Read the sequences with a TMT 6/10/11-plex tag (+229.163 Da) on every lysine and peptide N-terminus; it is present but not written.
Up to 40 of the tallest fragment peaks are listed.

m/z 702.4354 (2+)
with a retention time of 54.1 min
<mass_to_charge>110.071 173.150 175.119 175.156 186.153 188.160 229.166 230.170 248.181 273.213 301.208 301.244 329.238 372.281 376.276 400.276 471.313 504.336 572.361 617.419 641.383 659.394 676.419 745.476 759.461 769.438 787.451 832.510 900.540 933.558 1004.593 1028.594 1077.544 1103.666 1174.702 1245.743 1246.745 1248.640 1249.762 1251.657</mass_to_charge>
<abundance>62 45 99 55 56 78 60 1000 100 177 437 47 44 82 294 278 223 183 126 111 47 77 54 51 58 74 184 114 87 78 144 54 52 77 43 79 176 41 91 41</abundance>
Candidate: AVATSQLQK
Assignment confidence: firm
Theoretical neutral mass: 1402.8550 Da
Precursor error: +0.9 ppm
Intensity explained: 76%
Bond coverage: 8 of 8
Source protein: E3 ubiquitin-protein ligase SHPRH (SHPRH, Q149N8)
Residues: 1397-1405
Taxon: Homo sapiens
Explained peaks:
376.276  y(1)
504.336  y(2)
617.419  y(3)
745.476  y(4)
832.510  y(5)
933.558  y(6)
1004.593  y(7)
1103.666  y(8)
301.208  b(1)
400.276  b(2)
471.313  b(3)
572.361  b(4)
659.394  b(5)
787.451  b(6)
900.540  b(7)
1028.594  b(8)
641.383  b(5)-H2O
769.438  b(6)-H2O
273.213  a(1)
372.281  a(2)
759.461  a(6)
230.170  intact tag

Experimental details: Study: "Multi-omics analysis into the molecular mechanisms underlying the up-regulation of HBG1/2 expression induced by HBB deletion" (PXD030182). Origin (species): Homo sapiens. Peptides were generated by digestion with trypsin. Fragmentation was carried out by HCD, with LTQ Orbitrap as the instrument.